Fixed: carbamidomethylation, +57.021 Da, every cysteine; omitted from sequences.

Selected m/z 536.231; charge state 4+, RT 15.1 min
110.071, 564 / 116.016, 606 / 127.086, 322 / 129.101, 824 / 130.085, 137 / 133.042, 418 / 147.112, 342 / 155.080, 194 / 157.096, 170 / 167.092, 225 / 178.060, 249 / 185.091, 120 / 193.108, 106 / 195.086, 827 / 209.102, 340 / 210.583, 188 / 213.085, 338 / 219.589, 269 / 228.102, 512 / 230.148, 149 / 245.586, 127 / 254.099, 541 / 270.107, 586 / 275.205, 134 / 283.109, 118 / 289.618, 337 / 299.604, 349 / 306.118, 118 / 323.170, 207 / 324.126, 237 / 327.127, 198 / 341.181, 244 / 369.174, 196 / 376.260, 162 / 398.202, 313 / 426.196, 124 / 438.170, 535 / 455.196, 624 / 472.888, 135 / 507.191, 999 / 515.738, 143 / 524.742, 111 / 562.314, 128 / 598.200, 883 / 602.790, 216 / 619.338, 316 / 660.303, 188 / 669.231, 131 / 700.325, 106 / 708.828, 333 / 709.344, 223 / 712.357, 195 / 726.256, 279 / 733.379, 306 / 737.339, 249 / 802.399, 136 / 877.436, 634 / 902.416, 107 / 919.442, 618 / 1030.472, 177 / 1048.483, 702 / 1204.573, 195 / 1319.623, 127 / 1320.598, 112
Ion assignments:
ion	m/z
imm H	110.071
internal GP-CO	127.086
y1-H2O+	129.101
y1-NH3+	130.085
imm C(cam)	133.042
y1+	147.112
internal GP	155.080
internal GV	157.096
internal PD-CO	185.091
b2+	209.102
b4-H2O++	210.583
internal PD	213.085
b4++	219.589
internal TK	230.148
internal GPD	270.107
y2+	275.205
b5++	299.604
b3-H2O+	306.118
b3+	324.126
internal GPDG	327.127
internal PDGV	369.174
b4+	438.170
y14+++	472.888
y10-H2O++	515.738
y10++	524.742
y5+	562.314
b5+	598.200
y12++	602.790
y6+	619.338
y13++	660.303
b6+	669.231
y14++	708.828
b7+	726.256
y7+	733.379
y15++	737.339
y9-NH3+	902.416
y9+	919.442
y10-H2O+	1030.472
y10+	1048.483
y12+	1204.573
Suggested sequence: HADNCAGPDGVEGENGGETKK, confident
Mods: only the fixed ones | Intensity explained: 60% | Source protein: Transcriptional repressor CTCF (CTCF, P49711) | Protein positions: 573-593 | Neutral mass: 2140.895 Da | Order not shown by the fragments: H1-A2, G10-V11, G13-E14, G17-T19

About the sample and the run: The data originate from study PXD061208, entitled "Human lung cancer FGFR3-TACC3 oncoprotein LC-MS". Sample source (organism): Homo sapiens. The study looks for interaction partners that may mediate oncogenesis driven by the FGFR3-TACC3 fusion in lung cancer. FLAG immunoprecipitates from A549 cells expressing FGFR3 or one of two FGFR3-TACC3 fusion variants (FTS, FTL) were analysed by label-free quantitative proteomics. The sample: strain: A549; material: cell lysate immunoprecipitate; extract: anti-FLAG immunoprecipitation. Digestion was done with trypsin. Measured on Orbitrap Exploris 480 (HCD).